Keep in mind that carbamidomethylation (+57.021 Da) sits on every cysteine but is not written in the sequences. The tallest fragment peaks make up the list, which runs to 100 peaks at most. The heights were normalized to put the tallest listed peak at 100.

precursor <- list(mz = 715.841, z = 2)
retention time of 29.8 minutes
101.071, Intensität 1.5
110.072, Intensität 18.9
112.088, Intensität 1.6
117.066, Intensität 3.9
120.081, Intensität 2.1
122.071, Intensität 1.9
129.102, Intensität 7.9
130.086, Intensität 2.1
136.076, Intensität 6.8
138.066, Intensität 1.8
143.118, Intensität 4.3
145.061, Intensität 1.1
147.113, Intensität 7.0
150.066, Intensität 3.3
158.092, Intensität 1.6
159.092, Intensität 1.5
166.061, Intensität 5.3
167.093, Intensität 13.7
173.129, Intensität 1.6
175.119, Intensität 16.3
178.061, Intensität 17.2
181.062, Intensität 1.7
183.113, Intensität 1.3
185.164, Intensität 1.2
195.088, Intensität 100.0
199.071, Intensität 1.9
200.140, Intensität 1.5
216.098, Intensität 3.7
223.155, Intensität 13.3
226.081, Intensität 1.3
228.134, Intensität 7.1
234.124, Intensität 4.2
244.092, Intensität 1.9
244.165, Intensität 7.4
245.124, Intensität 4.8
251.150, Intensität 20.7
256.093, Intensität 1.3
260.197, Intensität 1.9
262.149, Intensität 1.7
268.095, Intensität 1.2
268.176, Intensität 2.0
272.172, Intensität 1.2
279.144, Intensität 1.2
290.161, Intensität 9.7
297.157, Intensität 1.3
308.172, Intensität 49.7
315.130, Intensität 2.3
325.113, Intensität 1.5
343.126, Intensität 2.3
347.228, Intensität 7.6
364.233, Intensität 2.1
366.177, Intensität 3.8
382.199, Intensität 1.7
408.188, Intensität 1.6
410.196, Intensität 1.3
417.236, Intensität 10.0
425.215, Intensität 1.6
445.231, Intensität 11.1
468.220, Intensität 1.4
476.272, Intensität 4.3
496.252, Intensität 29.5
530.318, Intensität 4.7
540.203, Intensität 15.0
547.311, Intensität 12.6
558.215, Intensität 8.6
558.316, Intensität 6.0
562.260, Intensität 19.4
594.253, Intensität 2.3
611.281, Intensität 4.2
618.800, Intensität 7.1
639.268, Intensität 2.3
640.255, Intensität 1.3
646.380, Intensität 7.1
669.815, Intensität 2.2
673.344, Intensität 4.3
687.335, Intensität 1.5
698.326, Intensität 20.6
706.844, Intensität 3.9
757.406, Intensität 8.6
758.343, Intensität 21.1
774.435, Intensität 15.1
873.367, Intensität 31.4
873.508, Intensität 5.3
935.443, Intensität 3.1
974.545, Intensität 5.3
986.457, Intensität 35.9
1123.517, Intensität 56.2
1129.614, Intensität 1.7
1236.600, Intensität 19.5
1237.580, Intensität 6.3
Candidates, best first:
- GHLHLDFDAYSR (confidence 99%)
Calculated mass: 1429.6739 Da | Share of listed intensity explained: 70% | Bonds covered: 11 of 11 | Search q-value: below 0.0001 | Organism: Myxococcus xanthus | Neutral mass: 1429.667 Da | Order not shown by the fragments: none
Peaks accounted for: 175.12 [y1]; 262.15 [y2]; 425.22 [y3]; 496.25 [y4]; 611.28 [y5]; 758.34 [y6]; 873.37 [y7]; 986.46 [y8]; 1123.52 [y9]; 562.26 [y9^2]; 1236.60 [y10]; 618.80 [y10^2]; 687.34 [y11^2]; 195.09 [b2]; 308.17 [b3]; 445.23 [b4]; 558.32 [b5]; 673.34 [b6]; 935.44 [b8]; 468.22 [b8^2]; 158.09 [y1-17]; 245.12 [y2-17]; 408.19 [y3-17]; 594.25 [y5-17]; 290.16 [b3-18]; 167.09 [a2]; 417.24 [a4]; 530.32 [a5]; 706.84 [precursor-18^2]; 223.16 [int HL-28]; 251.15 [int HL]; 364.23 [int LHL]; 366.18 [int HLD]; 110.07 [immonium H]; 112.09 [immonium R-17]; 120.08 [immonium F]; 136.08 [immonium Y]

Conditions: The sample was taken from Myxococcus xanthus DK 1622. Experimental condition: strain: DK1622 derivative. Protease for the digest: trypsin. Which instrument? Q Exactive.